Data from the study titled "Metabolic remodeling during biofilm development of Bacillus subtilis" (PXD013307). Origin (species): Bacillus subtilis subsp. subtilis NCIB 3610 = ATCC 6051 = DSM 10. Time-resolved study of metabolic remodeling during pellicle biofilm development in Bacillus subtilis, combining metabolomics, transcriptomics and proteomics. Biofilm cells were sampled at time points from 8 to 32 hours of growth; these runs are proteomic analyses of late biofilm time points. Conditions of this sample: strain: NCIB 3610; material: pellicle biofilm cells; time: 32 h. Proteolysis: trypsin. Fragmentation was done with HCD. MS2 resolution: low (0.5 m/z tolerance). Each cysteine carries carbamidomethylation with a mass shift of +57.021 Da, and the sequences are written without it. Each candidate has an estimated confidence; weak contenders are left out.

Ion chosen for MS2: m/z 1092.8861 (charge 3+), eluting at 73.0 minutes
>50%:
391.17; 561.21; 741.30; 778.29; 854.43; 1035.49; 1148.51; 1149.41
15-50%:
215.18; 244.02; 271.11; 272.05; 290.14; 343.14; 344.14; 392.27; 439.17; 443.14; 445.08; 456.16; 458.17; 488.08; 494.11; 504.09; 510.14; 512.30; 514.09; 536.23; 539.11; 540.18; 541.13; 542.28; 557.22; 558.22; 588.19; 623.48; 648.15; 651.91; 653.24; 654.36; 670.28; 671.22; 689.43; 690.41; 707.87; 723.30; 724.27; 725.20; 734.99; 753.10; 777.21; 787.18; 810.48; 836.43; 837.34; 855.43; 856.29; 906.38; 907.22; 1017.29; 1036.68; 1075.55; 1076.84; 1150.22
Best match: TLENVLAIYNNPVM(+15.99)VVGDAVIEESEGITDR
Reliability: 99%
Molecular formula: C141H230N36O51S
Mass error: +4.1 ppm
Bonds covered: 16 of 29
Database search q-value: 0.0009
Source protein: Uncharacterized protein YxbC (yxbC, P46327)
Residues: 51-80
Stretches of unproven order: T1-L2, Y9-V20, D29-R30
Labelled peaks:
mz,ion
215.18,b2
290.14,y2
344.14,b3
391.17,y3
458.17,b4
504.09,y4
557.22,b5
561.21,y5
670.28,b6
690.41,y6
741.30,b7
777.21,y7
854.43,b8
855.43,b8+i
906.38,y8
1035.49,y9
1036.68,y9+i
1148.51,y10
1149.41,y10+i